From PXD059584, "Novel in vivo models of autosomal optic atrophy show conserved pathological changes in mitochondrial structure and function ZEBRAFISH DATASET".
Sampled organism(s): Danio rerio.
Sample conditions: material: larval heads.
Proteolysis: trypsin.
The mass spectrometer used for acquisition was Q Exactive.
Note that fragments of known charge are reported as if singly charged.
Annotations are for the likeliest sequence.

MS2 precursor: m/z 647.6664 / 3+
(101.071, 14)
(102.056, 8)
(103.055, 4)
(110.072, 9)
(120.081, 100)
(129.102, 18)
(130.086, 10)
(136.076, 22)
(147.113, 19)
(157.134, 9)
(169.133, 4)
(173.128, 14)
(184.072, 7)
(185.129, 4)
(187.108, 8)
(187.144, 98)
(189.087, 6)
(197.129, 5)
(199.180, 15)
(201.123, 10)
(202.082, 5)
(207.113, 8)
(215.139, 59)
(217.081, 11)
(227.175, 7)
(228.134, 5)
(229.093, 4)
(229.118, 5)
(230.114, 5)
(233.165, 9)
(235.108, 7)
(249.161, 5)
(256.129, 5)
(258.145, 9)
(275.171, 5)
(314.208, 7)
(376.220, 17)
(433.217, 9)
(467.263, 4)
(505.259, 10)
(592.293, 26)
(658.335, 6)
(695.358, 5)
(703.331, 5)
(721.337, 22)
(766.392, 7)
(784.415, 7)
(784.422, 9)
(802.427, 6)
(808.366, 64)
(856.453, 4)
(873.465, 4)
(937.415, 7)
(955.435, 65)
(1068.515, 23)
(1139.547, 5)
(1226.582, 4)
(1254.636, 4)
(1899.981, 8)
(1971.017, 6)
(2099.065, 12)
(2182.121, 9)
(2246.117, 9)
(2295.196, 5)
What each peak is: 101.07 [imm(Q)], 102.06 [imm(E)], 120.08 [imm(F)], 129.10 [y1-H2O], 130.09 [y1-NH3], 147.11 [y1], 157.13 [AL-CO internal], 173.13 [SL-CO internal], 184.07 [NS-H2O internal], 185.13 [AL internal], 187.11 [VS internal], 187.14 [a2], 189.09 [SE-CO internal], 197.13 [b2-H2O], 201.12 [SL internal], 202.08 [NS internal], 207.11 [FS-CO internal], 215.14 [b2], 217.08 [SE internal], 228.13 [LN internal], 230.11 [TQ internal], 235.11 [FS internal], 258.15 [y2-NH3], 275.17 [y2], 314.21 [b3], 376.22 [y3], 505.26 [y4], 592.29 [y5], 703.33 [y6-H2O], 721.34 [y6], 784.42 [b8-H2O], 802.43 [b8], 808.37 [y7], 873.47 [b9], 937.42 [y8-H2O], 955.44 [y8], 1068.52 [y9], 1139.55 [y10], 1226.58 [y11]
Top candidate: TLVSSLNSALFSESETQK (0.99)
PTMs: none | Error: +1.8 ppm | Matched intensity: 80% | Bonds covered: 13 of 17 | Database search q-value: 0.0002 | Organism: Danio rerio | Neutral mass: 1939.977 Da